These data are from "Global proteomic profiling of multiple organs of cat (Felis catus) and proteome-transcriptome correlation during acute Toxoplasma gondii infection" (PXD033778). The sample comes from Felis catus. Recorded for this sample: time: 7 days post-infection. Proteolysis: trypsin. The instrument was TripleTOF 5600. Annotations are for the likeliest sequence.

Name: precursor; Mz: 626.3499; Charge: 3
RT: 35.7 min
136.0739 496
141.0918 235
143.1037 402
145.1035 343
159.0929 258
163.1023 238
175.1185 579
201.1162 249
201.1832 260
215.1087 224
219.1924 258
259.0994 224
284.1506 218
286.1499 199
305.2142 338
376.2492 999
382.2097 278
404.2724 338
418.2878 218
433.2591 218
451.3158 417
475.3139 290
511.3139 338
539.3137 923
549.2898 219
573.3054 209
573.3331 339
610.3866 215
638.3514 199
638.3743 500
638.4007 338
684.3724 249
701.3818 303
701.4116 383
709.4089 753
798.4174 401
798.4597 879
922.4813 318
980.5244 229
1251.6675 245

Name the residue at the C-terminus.
It is arginine (R).

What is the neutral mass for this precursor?
1876.028 Da; that is (m/z − 1.00728) times 3.

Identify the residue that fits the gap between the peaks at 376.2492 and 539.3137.
The gap amounts to 163.0645; the matching residue is tyrosine (Y) at residue mass 163.0633.

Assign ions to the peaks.
175.1185 -> y1 +R, 573.3331 -> y5, 701.3818 -> y6 +Q, 798.4597 -> y7 +P, 376.2492 -> b1 +[iTRAQ8plex]-A, 539.3137 -> b2 +Y, 638.3743 -> b3 +V, 709.4089 -> b4 +A, 980.5244 -> b7 +VDG, 286.1499 -> y2-H2O, 684.3724 -> y6-NH3, 511.3139 -> a2, 610.3866 -> a3, 382.2097 -> internal GVPQ, 136.0739 -> Imm-Y, 305.2142 -> whole tag

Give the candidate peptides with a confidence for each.
[iTRAQ8plex]-AYVAVDGVPQGVLER
Confidence: 0.99
Next best: -

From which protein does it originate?
Beta-galactosidase (GLB1, O19015), residues 444 to 458 (shared; other genes: 1).

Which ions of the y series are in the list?
y1, y5, y6 and y7.